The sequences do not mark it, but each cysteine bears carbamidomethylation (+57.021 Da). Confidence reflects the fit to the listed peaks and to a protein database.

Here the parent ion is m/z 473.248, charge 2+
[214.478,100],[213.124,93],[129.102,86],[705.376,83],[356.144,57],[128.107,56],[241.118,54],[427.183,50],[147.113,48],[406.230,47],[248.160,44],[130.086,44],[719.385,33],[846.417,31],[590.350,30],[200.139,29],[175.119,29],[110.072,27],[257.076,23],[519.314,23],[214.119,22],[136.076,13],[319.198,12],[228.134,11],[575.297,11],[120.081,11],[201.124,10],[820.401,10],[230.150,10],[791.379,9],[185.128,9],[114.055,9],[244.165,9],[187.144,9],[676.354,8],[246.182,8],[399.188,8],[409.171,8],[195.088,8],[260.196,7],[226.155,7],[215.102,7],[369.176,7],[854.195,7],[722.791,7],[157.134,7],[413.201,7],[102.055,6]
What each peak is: 147.113 [y1 +K] | 248.160 [y2 +T] | 319.198 [y3 +A] | 406.230 [y4 +S] | 519.314 [y5 +L] | 590.350 [y6 +A] | 705.376 [y7 +D] | 820.401 [y8 +D] | 241.118 [b2 +[Delta:H(2)C(2)]-VD] | 356.144 [b3 +D] | 427.183 [b4 +A] | 129.102 [y1-H2O] | 130.086 [y1-NH3] | 230.150 [y2-H2O] | 409.171 [b4-H2O] | 213.124 [a2] | 399.188 [a4] | 157.134 [int(AL-CO)] | 185.128 [int(AL)] | 201.124 [int(LS)]
Best hit: [Delta:H(2)C(2)]-VDDALSATK - probable, 90%
PTMs: an acetaldehyde adduct on the N-terminus
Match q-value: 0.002
Source protein: Chaperonin GroEL (groEL, B9L698)

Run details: Sample source (organism): Nautilia sp. PV-1. Experimental condition: strain: PV-1; material: cells; genome: NZ_CP026530. The digesting enzyme was trypsin. The peptides were measured on Q Exactive HF.